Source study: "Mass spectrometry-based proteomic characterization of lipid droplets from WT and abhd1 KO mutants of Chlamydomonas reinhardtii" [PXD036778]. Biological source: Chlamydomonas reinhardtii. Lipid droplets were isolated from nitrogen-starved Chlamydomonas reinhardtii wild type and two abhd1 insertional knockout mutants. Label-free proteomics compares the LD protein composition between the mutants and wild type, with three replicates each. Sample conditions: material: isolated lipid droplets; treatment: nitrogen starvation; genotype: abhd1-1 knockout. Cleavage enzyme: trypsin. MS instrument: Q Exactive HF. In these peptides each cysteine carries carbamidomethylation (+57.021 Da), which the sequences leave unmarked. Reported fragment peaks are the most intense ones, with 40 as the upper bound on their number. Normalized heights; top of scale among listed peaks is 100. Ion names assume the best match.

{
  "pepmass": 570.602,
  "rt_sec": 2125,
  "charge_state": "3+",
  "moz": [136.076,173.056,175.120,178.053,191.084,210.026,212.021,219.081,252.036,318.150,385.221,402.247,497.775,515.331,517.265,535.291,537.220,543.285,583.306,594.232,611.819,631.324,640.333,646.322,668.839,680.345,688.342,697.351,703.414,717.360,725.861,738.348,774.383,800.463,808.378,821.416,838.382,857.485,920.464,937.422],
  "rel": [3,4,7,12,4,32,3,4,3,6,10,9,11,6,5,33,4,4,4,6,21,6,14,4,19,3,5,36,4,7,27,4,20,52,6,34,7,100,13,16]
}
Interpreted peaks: y1 at 175.120, y4 at 402.247, y5 at 515.331, y7 at 703.414, y8 at 800.463, y9 at 857.485, y10²⁺ at 497.775, y13²⁺ at 583.306, y14²⁺ at 611.819, y15²⁺ at 640.333, y16²⁺ at 668.839, y17²⁺ at 697.351, y18²⁺ at 725.861, b2 at 173.056, y4-NH3 at 385.221, y15-H2O²⁺ at 631.324, y17-H2O²⁺ at 688.342
Match: DGSGGGGGGGGHGPSTLGLGR
Probability correct: 99%
Modified residues: none
Share of listed intensity explained: 59%
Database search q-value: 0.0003
Source protein: Uncharacterized protein (CHLRE_07g325756v5, A0A2K3DJI2)
Stretches of unproven order: D1-G2, S15-T16, G18-G20